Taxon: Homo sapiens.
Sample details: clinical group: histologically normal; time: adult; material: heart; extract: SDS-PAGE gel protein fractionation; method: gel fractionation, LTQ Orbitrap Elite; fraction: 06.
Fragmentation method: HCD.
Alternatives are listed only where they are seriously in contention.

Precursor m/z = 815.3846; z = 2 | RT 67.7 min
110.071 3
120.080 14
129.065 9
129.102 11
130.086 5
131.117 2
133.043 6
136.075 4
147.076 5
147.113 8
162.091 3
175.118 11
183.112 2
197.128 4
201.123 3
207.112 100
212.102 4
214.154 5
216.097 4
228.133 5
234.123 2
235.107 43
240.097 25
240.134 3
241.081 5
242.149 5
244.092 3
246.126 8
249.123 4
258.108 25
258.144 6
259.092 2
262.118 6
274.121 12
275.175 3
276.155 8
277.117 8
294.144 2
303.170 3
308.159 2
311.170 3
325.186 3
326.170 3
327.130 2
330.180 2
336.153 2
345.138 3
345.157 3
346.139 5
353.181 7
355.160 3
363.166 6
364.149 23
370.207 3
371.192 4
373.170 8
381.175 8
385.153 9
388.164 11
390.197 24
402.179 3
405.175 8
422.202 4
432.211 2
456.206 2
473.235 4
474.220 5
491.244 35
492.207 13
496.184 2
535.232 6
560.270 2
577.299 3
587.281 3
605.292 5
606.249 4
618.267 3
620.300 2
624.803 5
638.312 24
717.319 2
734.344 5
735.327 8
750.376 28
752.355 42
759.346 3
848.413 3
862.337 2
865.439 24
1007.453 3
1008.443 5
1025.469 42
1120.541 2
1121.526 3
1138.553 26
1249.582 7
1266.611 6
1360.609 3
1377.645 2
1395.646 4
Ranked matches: {"SFEQLC[+57.0215]INFTNEK": 0.99}
Chemical formula: C71H108N18O24S | Theoretical neutral mass: 1628.7505 Da | Mass error: +2.6 ppm | Explained intensity: 81% | Backbone bonds with an ion: 11 of 12 | Neutral mass: 1628.755 Da | Stretches of unproven order: S1-F2
Marked peaks: 147.113 -> y1, 276.155 -> y2, 390.197 -> y3, 491.244 -> y4, 638.312 -> y5, 752.355 -> y6, 865.439 -> y7, 1025.469 -> y8, 1138.553 -> y9, 1266.611 -> y10, 1395.646 -> y11, 235.107 -> b2, 364.149 -> b3, 492.207 -> b4, 605.292 -> b5, 129.102 -> y1-H2O, 130.086 -> y1-NH3, 258.144 -> y2-H2O, 373.170 -> y3-NH3, 473.235 -> y4-H2O, 474.220 -> y4-NH3, 620.300 -> y5-H2O, 734.344 -> y6-H2O, 735.327 -> y6-NH3, 848.413 -> y7-NH3, 1007.453 -> y8-H2O, 1008.443 -> y8-NH3, 1120.541 -> y9-H2O, 1249.582 -> y10-NH3, 624.803 -> y10-H2O(2+), 1377.645 -> y11-H2O, 346.139 -> b3-H2O, 587.281 -> b5-H2O, 207.112 -> a2, 336.153 -> a3, 577.299 -> a5, 214.154 -> int QL-CO, 216.097 -> int TN, 228.133 -> int IN, 234.123 -> int NF-CO, 240.097 -> int EQ-H2O, 242.149 -> int QL, 244.092 -> int NE, 246.126 -> int LC[+57.0215]-CO, 249.123 -> int FT, 258.108 -> int EQ, 262.118 -> int NF, 274.121 -> int LC[+57.0215], 277.117 -> int FE, 327.130 -> int TNE-H2O, 345.138 -> int TNE, 345.157 -> int NFT-H2O, 353.181 -> int EQL-H2O, 363.166 -> int NFT, 371.192 -> int EQL, 388.164 -> int C[+57.0215]IN, 402.179 -> int QLC[+57.0215], 405.175 -> int FEQ, 535.232 -> int C[+57.0215]INF, 120.080 -> immonium F, 133.043 -> immonium C(cam)